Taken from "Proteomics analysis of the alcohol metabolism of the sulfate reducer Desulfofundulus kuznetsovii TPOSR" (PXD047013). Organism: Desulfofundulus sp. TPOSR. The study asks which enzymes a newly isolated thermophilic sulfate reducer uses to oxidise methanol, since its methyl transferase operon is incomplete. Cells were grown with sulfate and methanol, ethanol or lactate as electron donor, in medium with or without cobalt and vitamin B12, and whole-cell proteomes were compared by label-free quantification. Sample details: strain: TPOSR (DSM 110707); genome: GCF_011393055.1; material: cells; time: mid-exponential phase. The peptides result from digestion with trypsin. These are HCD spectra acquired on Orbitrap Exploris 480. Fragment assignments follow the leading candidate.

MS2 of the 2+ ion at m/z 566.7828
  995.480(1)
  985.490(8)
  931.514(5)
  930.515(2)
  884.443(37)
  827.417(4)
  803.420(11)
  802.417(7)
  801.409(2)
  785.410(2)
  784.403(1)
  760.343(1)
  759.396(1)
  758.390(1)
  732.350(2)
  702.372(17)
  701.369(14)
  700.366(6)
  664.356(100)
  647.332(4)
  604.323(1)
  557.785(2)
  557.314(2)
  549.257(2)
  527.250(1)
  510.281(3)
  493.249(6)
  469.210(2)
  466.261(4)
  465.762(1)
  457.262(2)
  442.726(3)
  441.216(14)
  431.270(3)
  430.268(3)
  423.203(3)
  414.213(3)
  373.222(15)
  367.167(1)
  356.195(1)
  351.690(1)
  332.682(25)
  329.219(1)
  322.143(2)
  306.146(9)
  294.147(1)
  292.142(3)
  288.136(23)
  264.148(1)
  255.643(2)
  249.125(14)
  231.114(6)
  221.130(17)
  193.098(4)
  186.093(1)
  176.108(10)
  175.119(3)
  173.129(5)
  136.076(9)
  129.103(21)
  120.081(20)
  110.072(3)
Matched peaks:
110.07: imm. H
120.08: imm. F
136.08: imm. Y
175.12: y1+
221.13: a2+
231.11: b2-H2O+
249.13: b2+
288.14: b3-H2O+
292.14: internal PGH
306.15: b3+
322.14: internal TGY
332.68: y6++
356.20: y3-NH3+
373.22: y3+
414.21: y7++
441.22: a4+
442.73: y8++
469.21: b4+
493.25: y9++
510.28: y4+
647.33: y6-NH3+
664.36: y6+
732.35: a7+
760.34: b7+
827.42: y7+
884.44: y8+
985.49: y9+
Candidate: FTGYPGHPTR
Certainty: 0.99
Monoisotopic mass: 1131.5461 Da | Precursor mass error: +4.3 ppm | Share of listed intensity explained: 70% | Cleavages seen: 7 of 9 | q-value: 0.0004 | Cleavage: one end was not made by the enzyme